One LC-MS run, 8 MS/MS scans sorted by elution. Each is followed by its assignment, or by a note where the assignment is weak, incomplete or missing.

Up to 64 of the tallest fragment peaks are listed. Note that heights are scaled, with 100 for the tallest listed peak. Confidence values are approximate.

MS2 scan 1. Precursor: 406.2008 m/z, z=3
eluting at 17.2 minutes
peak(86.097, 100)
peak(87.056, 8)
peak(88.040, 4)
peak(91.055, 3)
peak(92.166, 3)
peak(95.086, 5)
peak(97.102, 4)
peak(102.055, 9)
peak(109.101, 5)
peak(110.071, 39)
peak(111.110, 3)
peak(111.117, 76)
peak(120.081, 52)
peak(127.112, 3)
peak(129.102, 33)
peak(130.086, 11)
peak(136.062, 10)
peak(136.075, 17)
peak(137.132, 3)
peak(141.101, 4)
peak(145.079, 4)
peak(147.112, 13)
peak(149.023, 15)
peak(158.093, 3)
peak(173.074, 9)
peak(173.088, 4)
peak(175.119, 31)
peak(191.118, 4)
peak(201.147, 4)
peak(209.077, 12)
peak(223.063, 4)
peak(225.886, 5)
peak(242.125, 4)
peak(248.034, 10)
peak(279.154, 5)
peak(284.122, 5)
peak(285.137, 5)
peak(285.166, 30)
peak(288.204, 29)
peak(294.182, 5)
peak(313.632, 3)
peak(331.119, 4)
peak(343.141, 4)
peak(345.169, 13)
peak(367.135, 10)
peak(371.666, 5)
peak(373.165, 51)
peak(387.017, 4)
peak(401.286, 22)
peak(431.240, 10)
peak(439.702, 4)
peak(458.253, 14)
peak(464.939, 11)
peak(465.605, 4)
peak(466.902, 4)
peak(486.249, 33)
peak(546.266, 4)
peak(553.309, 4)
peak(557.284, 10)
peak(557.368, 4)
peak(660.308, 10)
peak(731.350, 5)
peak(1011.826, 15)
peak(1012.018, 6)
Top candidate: (fo)-RGMIANDHFK - 75%
Neutral mass: 1215.581 Da
Peak labels: 86.097 is imm L/I; 87.056 is imm N; 88.040 is imm D; 110.071 is imm H; 120.081 is imm F; 129.102 is y1-18; 130.086 is y1-17; 147.112 is y1; 242.125 is b2; 285.137 is internal-HF; 294.182 is y2; 345.169 is a3; 367.135 is internal-NDH; 373.165 is b3; 431.240 is y3; 458.253 is a4; 486.249 is b4; 546.266 is y4; 557.284 is b5; 660.308 is y5; 731.350 is y6

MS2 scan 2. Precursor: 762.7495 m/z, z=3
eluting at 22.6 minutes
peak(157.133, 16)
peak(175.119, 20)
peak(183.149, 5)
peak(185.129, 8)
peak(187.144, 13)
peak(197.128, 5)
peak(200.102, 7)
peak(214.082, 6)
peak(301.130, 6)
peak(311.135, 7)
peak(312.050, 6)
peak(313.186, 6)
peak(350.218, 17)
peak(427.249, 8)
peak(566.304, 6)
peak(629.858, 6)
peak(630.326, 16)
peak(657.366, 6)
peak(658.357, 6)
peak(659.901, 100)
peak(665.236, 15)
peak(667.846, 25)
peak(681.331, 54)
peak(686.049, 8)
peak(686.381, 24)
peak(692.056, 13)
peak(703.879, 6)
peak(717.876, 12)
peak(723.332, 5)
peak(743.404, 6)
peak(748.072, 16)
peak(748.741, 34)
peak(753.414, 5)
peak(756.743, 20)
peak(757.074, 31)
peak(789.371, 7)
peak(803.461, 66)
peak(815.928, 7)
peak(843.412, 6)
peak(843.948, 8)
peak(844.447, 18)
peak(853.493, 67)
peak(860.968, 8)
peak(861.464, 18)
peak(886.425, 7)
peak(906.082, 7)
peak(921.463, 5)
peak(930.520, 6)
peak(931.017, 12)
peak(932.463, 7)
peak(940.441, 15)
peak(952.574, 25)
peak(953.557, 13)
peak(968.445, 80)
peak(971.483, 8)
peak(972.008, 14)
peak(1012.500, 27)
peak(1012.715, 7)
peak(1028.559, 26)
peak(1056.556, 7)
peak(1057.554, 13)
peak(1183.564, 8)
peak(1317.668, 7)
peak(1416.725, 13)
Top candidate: (fo)-GQPVRDTGEPIRVPVGPGTLGR - 35%
Neutral mass: 2285.227 Da
Peak labels: 175.119 is y1; 197.128 is internal-PV; 214.082 is b2; 311.135 is b3; 427.249 is y9^2; 566.304 is b5; 657.366 is y7; 659.901 is y13^2; 667.846 is b12^2; 681.331 is b6; 756.743 is parent-18^3; 757.074 is parent-17^3; 803.461 is y16^2; 843.948 is b16^2; 853.493 is y9; 860.968 is y17^2; 930.520 is y18-17^2; 931.017 is y18-17^2+i; 968.445 is b9; 1028.559 is y20-17^2; 1056.556 is b21^2; 1317.668 is b12-17; 1416.725 is b13-17

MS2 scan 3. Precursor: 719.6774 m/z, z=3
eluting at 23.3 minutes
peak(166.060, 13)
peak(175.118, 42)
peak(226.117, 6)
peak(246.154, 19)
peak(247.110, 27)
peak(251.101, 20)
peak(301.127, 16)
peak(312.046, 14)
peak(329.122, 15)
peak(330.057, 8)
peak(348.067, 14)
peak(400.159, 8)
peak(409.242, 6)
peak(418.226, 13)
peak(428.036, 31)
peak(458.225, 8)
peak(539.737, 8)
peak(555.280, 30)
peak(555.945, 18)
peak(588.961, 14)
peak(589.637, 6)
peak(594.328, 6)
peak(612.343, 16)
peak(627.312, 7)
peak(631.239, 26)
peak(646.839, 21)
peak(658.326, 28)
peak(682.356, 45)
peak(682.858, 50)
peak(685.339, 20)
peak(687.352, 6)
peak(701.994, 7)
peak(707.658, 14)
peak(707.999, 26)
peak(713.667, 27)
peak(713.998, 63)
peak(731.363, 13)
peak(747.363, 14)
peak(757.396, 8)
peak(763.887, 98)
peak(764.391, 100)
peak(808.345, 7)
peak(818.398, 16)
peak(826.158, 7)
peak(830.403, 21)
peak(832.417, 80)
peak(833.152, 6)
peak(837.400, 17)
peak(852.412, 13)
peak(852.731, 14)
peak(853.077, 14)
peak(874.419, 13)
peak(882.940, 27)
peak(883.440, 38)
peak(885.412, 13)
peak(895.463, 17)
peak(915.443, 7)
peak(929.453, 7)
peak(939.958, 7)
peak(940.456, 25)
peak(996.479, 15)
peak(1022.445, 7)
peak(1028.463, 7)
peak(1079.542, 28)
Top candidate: (fo)-SYNTHYAGRPSPLYFAER - 70%; or S(fo)YNTHYAGRPSPLYFAER - 5%
The doubt is over which residue is modified.
Neutral mass: 2156.010 Da
Peak labels under the best match: 175.118 is y1; 251.101 is a2; 301.127 is internal-HY; 539.737 is b9^2; 588.961 is y15^3; 631.239 is b5; 646.839 is y11^2; 682.356 is y12^2; 682.858 is y12^2+i; 713.667 is parent-18^3; 713.998 is parent-17^3; 763.887 is y13^2; 764.391 is y13^2+i; 832.417 is y14^2; 874.419 is y15-17^2; 882.940 is y15^2; 883.440 is y15^2+i; 895.463 is y7; 939.958 is y16^2; 1079.542 is y9

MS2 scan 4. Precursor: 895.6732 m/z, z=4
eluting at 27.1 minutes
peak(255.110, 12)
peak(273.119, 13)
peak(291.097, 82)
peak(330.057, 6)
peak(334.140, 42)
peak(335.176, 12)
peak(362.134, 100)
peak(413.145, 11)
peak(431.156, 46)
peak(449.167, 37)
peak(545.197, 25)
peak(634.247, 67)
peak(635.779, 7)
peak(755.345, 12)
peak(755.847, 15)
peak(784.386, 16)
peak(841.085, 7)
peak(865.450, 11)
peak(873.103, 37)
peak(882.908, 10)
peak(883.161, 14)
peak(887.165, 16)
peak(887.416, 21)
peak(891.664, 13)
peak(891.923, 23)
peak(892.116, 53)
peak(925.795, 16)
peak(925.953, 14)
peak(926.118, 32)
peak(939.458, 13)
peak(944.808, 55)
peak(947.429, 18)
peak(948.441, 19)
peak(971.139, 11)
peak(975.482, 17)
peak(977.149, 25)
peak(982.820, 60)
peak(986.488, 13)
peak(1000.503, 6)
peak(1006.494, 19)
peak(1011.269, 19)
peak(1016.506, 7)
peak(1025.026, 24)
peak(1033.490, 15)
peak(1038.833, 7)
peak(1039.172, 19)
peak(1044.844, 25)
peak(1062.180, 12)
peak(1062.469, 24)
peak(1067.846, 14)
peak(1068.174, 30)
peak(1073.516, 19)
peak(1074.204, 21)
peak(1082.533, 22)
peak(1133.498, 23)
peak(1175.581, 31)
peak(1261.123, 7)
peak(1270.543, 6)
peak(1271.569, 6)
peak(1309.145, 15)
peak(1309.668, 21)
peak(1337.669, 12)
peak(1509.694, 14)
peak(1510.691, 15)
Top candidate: (fo)-FDASNANGTGPGLWDVVGRKPAAHADFNYSTGMK - 90%
Share of listed intensity explained: 68%
Species: Caulobacter vibrioides
Neutral mass: 3578.664 Da
Peak labels: 255.110 is internal-ASN-18; 273.119 is internal-ASN; 291.097 is b2; 334.140 is a3; 335.176 is y3; 362.134 is b3; 431.156 is b4-18; 449.167 is b4; 545.197 is b5-18; 634.247 is b6; 635.779 is y11^2; 755.345 is y14^2; 755.847 is y14^2+i; 873.103 is y24^3; 892.116 is y25^3; 925.795 is y26^3; 925.953 is y17^2; 944.808 is y27^3; 947.429 is y8; 975.482 is y18^2; 982.820 is y28^3; 1006.494 is y29^3; 1016.506 is y19-17^2; 1025.026 is y19^2; 1062.469 is y9; 1073.516 is y31^3; 1082.533 is y20^2; 1133.498 is y10; 1175.581 is y21^2; 1270.543 is y11; 1309.145 is y24^2; 1337.669 is y25^2; 1509.694 is y14; 1510.691 is y14+i

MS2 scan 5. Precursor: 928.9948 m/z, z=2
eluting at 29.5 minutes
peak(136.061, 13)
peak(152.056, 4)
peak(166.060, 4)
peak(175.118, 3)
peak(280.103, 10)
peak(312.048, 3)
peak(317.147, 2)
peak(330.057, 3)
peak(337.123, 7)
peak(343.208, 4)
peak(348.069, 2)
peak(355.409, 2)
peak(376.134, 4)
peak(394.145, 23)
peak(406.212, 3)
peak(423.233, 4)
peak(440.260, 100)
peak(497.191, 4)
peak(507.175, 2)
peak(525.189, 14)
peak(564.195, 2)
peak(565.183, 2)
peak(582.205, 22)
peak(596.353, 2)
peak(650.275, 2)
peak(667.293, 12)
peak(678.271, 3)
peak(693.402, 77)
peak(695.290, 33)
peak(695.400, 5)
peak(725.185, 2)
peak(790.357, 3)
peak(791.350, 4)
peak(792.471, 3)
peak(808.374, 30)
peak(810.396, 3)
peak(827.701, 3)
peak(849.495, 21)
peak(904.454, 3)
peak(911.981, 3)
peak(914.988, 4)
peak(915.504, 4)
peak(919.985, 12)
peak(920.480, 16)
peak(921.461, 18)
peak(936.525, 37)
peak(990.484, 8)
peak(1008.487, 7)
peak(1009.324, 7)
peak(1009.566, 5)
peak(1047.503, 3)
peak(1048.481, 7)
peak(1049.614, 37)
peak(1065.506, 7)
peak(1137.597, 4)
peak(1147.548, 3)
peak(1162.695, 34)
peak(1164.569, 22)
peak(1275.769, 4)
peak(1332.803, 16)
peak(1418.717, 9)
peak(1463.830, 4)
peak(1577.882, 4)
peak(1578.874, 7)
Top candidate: (fo)-HNGGMGLLLSGVPGVPPAR - 90%
Share of listed intensity explained: 88%
Species: Caulobacter vibrioides
Neutral mass: 1855.975 Da
Peak labels: 166.060 is b1; 175.118 is y1; 280.103 is b2; 337.123 is b3; 343.208 is y3; 376.134 is b4-18; 394.145 is b4; 423.233 is y4-17; 440.260 is y4; 497.191 is a5; 507.175 is b5-18; 525.189 is b5; 564.195 is b6-18; 565.183 is b6-17; 582.205 is b6; 596.353 is y6; 667.293 is a7; 678.271 is b7-17; 693.402 is y7; 695.290 is b7; 790.357 is b8-18; 791.350 is b8-17; 792.471 is y8; 808.374 is b8; 849.495 is y9; 919.985 is parent-18^2; 920.480 is parent-17^2; 921.461 is b9; 936.525 is y10; 990.484 is b10-18; 1008.487 is b10; 1047.503 is b11-18; 1048.481 is b11-17; 1049.614 is y11; 1065.506 is b11; 1147.548 is b12-17; 1162.695 is y12; 1164.569 is b12; 1275.769 is y13; 1332.803 is y14; 1463.830 is y15; 1577.882 is y17; 1578.874 is y17+i

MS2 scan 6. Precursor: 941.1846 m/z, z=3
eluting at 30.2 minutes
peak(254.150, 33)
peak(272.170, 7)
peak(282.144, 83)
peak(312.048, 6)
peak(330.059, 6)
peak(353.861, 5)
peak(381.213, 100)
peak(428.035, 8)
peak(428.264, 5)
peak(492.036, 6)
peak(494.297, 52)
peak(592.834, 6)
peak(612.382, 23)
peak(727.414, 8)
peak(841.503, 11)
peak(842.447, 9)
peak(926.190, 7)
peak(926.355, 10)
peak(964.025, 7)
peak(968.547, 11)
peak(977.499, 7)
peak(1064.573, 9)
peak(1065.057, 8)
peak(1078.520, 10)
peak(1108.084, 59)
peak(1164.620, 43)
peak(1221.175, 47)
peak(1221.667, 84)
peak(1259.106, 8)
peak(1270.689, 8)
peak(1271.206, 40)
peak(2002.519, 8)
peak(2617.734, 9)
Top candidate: (fo)-GPVVLISNSPRPSHDVVAQLDALGVPR - 40%
Neutral mass: 2820.532 Da
Peak labels: 254.150 is a3; 272.170 is y2; 282.144 is b3; 381.213 is b4; 428.264 is y4; 494.297 is b5; 612.382 is y6; 727.414 is y7; 842.447 is b16^2; 964.025 is y18^2; 968.547 is y9; 1064.573 is y20^2; 1108.084 is y21^2; 1164.620 is y22^2; 1221.175 is y23^2; 1221.667 is y23^2+i; 1270.689 is y24^2

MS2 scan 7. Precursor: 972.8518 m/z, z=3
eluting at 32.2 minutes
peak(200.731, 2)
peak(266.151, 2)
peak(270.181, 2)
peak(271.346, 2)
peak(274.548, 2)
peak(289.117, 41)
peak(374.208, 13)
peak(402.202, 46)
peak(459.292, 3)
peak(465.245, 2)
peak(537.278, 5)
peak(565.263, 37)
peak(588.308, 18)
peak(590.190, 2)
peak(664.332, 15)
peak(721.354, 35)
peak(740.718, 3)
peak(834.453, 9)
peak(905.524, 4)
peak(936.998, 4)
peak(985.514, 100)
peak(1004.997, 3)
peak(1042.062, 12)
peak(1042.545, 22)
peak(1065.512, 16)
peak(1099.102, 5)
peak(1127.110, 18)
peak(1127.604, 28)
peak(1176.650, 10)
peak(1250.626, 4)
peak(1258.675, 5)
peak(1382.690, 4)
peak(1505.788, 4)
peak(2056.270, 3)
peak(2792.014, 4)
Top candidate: (fo)-YPIYVGLLPPAAQAALGKPHQDGVGAER - 40%
Neutral mass: 2915.534 Da
Peak labels: 266.151 is y5^2; 270.181 is internal-VGL; 289.117 is b2; 374.208 is a3; 402.202 is b3; 465.245 is internal-PPAAQ; 565.263 is b4; 588.308 is y6; 664.332 is b5; 721.354 is b6; 834.453 is b7; 936.998 is y19^2; 985.514 is y20^2; 1042.062 is y21^2; 1065.512 is y10; 1099.102 is b21-17^2; 1127.110 is y23^2; 1127.604 is y23^2+i; 1176.650 is y24^2; 1250.626 is y12; 1505.788 is y15

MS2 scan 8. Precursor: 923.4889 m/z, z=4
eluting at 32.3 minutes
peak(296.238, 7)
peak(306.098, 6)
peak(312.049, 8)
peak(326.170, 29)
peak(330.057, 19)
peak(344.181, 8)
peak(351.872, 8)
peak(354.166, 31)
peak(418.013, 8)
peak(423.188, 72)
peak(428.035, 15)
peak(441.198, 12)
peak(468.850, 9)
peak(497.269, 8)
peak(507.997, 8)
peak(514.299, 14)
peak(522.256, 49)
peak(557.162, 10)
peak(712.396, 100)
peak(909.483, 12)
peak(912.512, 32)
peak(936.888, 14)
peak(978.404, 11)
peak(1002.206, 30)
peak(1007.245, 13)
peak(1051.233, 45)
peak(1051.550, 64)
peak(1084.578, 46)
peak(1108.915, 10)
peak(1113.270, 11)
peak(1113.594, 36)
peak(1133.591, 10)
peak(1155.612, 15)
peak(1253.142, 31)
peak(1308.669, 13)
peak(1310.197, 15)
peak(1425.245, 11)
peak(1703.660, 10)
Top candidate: (fo)-PDLSVFPITQRWPAERPDQIQLYSLPTPNGVK - 40%
Neutral mass: 3689.926 Da
Peak labels: 326.170 is a3; 354.166 is b3; 423.188 is b4-18; 441.198 is b4; 497.269 is y5-17; 514.299 is y5; 522.256 is b5-18; 712.396 is y7; 912.512 is y9; 1002.206 is y26^3; 1051.233 is y27^3; 1113.270 is y29^3; 1308.669 is b22^2

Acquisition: The specimen is from Caulobacter vibrioides NA1000. The study examines three hipBA toxin-antitoxin modules in Caulobacter crescentus and their role in antibiotic persistence and phosphorylation of aminoacyl-tRNA synthetases. These runs are an initial phosphoproteome of unstressed wild-type NA1000 in exponential growth, analysed as strong cation exchange fractions enriched for phosphopeptides. The sample: strain: NA1000; material: cells; genotype: wild type; time: exponential phase; medium: PYE; extract: SCX fraction, IMAC phosphopeptide enrichment. Protein cleavage by trypsin. Spectra were acquired by HCD fragmentation; the instrument was Q Exactive.